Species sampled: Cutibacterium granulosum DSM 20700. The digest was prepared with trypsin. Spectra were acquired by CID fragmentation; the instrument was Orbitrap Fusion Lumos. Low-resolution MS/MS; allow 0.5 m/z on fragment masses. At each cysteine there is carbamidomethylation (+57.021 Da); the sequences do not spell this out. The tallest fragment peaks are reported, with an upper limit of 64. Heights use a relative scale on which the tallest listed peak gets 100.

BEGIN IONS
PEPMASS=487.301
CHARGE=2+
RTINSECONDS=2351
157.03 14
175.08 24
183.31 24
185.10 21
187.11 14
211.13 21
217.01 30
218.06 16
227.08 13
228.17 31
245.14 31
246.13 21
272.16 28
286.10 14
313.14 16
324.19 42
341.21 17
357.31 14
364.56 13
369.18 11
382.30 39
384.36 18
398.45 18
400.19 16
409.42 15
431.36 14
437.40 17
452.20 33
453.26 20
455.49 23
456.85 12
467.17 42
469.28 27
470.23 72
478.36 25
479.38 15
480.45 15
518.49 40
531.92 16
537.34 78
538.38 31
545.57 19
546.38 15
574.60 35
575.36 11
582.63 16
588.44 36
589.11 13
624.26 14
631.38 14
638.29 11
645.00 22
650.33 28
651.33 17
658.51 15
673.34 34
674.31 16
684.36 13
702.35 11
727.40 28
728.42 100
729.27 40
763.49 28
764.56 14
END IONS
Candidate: PLLIHQPR
Match probability: 99%
Chemical formula: C45H76N14O10
Explained intensity: 26%
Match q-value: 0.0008
Precursor neutral mass: 972.587 Da
Termini: one end was not made by the enzyme
Interpreted peaks: y1 = 175.08 | b2 = 211.13 | y2 = 272.16 | b3 = 324.19 | y6++ or y3-H2O = 382.30 | y3 = 400.19 | b4 = 437.40 | p-H2O++ = 478.36 | y4 = 537.34 | y4 isotope = 538.38 | y5 = 650.33 | b6 = 702.35 | y6 = 763.49 | y6 isotope = 764.56